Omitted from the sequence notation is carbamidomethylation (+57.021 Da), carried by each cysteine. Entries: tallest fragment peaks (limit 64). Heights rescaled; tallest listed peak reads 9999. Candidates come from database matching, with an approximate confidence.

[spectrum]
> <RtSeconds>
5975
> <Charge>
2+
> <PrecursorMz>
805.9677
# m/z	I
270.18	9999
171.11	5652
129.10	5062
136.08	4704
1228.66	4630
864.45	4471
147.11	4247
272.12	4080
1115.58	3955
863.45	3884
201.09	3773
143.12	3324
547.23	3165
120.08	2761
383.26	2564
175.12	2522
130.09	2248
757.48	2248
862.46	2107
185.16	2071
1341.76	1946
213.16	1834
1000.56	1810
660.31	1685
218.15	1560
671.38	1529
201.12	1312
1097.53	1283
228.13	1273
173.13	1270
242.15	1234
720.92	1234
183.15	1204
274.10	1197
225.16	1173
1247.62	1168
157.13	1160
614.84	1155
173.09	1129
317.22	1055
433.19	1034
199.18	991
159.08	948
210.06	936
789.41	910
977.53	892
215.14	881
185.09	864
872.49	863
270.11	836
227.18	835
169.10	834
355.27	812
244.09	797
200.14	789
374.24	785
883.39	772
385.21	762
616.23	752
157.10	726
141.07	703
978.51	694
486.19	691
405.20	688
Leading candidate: GIVILDQDGNRVLAK
Estimated confidence: 99%
Mods: none
Calculated mass: 1609.9152 Da
Mass error: +3.5 ppm
Intensity explained: 51%
Backbone bonds with an ion: 9 of 14
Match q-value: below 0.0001
Protein's organism: Caenorhabditis elegans
Residues whose order the peaks leave open: G1-I2, G9-L13
Explained peaks: y1-H2O = 129.10 | y1-NH3 = 130.09 | a2 = 143.12 | y1 = 147.11 | b2 = 171.11 | int. IV-CO = 185.16 | int. IL-CO = 199.18 | y2-H2O = 200.14 | y2-NH3 = 201.12 | int. IV = 213.16 | y2 = 218.15 | int. IL = 227.18 | int. DQ = 244.09 | b3 = 270.18 | a4 = 355.27 | b4 = 383.26 | y11 2+ = 614.84 | y12 2+ = 671.38 | y13 2+ = 720.92 | y7 = 757.48 | y8 = 872.49 | y9 = 1000.56 | y10 = 1115.58 | y11 = 1228.66 | y12 = 1341.76

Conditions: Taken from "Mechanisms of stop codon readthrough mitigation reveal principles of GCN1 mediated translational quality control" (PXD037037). The study covers Caenorhabditis elegans and Homo sapiens. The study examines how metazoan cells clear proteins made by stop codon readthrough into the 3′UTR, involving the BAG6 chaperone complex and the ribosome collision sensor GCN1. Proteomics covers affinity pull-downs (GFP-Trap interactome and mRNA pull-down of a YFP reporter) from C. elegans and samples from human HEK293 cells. Cleaved with trypsin. Which instrument and fragmentation? Q Exactive HF and HCD.